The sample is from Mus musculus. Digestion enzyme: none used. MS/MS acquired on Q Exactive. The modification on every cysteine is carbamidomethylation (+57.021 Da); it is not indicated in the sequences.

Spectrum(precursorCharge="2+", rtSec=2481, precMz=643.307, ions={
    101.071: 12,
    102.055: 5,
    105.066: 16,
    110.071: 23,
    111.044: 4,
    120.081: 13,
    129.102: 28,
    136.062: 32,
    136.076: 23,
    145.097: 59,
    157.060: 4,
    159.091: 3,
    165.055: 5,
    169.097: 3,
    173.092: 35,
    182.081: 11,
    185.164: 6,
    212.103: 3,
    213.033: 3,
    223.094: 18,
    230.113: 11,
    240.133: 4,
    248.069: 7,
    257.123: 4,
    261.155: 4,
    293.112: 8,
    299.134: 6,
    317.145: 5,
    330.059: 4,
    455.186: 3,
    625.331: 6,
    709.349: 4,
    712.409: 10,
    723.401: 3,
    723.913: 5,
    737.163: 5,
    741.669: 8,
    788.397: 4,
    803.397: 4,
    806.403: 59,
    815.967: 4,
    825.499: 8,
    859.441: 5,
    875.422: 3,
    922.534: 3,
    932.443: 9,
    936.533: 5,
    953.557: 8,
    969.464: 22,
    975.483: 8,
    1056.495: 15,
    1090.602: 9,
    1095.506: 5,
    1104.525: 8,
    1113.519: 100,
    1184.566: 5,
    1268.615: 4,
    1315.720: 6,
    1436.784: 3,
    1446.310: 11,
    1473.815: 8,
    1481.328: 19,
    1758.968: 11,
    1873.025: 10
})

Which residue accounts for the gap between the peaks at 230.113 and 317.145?
The distance between the peaks is 87.032, which fits the residue mass of serine (S), 87.032.

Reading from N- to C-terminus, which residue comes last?
Y, tyrosine.

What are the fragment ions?
182.081 (y1 +Y); 709.349 (y5); 806.403 (y6 +P); 969.464 (y7 +Y); 1056.495 (y8 +S); 1113.519 (y9 +G); 1184.566 (y10 +A); 173.092 (b2 +TA); 230.113 (b3 +G); 317.145 (b4 +S); 975.483 (b9); 1104.525 (b10 +E); 293.112 (y2-H2O); 788.397 (y6-H2O); 1095.506 (y9-H2O); 212.103 (b3-H2O); 299.134 (b4-H2O); 145.097 (a2); 625.331 (internal PRLEE); 102.055 (imm(E)); 136.076 (imm(Y))

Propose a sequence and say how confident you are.
TAGSYPRLEEY
P(correct): 99%
Other possibilities: n/a